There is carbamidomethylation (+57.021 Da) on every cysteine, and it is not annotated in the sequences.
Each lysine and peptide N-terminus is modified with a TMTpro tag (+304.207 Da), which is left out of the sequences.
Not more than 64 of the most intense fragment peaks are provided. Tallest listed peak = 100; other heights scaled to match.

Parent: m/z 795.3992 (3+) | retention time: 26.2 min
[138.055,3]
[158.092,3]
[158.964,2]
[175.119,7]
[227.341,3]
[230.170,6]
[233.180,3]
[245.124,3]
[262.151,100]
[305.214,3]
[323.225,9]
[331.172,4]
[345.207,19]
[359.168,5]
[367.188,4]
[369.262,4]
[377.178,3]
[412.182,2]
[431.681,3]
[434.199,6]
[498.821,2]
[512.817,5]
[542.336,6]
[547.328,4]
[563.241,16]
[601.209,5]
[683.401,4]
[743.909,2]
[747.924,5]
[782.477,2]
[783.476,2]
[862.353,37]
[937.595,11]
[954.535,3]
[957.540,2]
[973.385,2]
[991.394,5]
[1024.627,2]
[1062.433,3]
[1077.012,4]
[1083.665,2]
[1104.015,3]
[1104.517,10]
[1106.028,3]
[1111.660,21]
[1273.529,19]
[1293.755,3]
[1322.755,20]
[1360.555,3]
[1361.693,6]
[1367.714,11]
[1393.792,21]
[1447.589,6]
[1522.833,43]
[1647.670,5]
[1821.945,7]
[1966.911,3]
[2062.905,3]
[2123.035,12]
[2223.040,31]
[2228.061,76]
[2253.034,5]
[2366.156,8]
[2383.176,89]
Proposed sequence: KAESSPNAEPSDEGN(deam)SR (confidence 99%)
Modifications: deamidation on N15; Formula: C85[13C]14H160N24[15N]4O39; Bond coverage: 12 of 16; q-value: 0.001; Source protein: SPARC-like protein 1 (Sparcl1, P24054); Position in protein: 380-396; Species: Rattus norvegicus; Neutral mass: 2383.176 Da; Order not fixed by the main ion series: A2-E3, P6-N7, P10-D12
Peak identities: 262.15 y2, 1522.83 b9, 862.35 y8, 1393.79 b8, 1111.66 b5, 1322.76 b7, 1273.53 y12, 563.24 y5, 2123.04 b15, 937.60 b3, 175.12 y1, 1821.95 b12, 1447.59 y14, 434.20 y4, 601.21 internal PSDEGN(deam), 359.17 y3-H2O, 512.82 b4++, 991.39 y9, 1647.67 y16, 369.26 b1++, 547.33 b5-H2O++, 1360.56 y13, 305.21 tag ion, 245.12 y2-NH3, 1062.43 y10, 158.09 y1-NH3, 431.68 y8++, 377.18 y3, 412.18 internal PNAE, 1024.63 b4, 973.39 y9-H2O, 1083.67 a5

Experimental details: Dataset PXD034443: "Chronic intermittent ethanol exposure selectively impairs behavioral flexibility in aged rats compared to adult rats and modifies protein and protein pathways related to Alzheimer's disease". Sample: Rattus norvegicus. The sample: material: hippocampus; time: young adult (8 weeks old at start); tmt mix: ethanol gavage and water gavage rats; fraction: 18. Enzyme used for proteolysis: trypsin. Instrument: Q Exactive HF.